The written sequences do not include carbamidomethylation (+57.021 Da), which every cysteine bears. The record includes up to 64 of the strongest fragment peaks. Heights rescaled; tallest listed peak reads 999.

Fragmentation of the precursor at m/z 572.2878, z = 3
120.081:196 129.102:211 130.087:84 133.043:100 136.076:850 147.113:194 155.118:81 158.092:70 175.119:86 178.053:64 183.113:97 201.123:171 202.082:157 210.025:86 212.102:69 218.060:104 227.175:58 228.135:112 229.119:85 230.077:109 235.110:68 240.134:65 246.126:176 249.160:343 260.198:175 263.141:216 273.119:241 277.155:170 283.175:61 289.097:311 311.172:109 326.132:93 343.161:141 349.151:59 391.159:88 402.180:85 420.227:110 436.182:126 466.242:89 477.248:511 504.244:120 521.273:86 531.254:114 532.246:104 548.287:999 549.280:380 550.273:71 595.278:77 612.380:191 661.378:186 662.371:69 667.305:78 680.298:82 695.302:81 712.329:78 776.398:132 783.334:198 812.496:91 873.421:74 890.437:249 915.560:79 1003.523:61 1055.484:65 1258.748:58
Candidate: LYSNAYLNDLAGCIK [0.99]
Calculated monoisotopic mass: 1713.8396 Da | Mass error: +1.1 ppm | Matched intensity: 64% | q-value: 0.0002 | Measured neutral mass: 1713.842 Da | Order not shown by the fragments: L1-Y2, S3-Y6, D9-L10
Peak labels: y(5) at 548.287 | immonium Y at 136.076 | y(4) at 477.248 | a(2) at 249.160 | internal-AGC at 289.097 | y(8) at 890.437 | internal-SNA at 273.119 | y(1)-H2O at 129.102 | y(1) at 147.113 | y(2) at 260.198 | internal-DL-CO at 201.123 | b(2) at 277.155 | internal-SN at 202.082 | internal-LND at 343.161 | y(7) at 776.398 | internal-YSNA at 436.182 | b(5)-H2O at 531.254 | internal-LN at 228.135 | y(3) at 420.227 | internal-ND at 230.077 | internal-GC at 218.060 | b(5)-NH3 at 532.246 | immonium C(cam) at 133.043 | internal-DL at 229.119 | internal-LAGC at 402.180 | y(1)-NH3 at 130.087 | b(6)-NH3 at 695.302 | b(6) at 712.329 | y(8)-NH3 at 873.421 | internal-AY at 235.110 | y(9) at 1003.523 | internal-NAY at 349.151

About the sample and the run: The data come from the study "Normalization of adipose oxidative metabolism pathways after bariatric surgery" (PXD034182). The sample comes from Homo sapiens. Digestion was done with trypsin. Fragmentation: HCD; instrument: Q Exactive HF.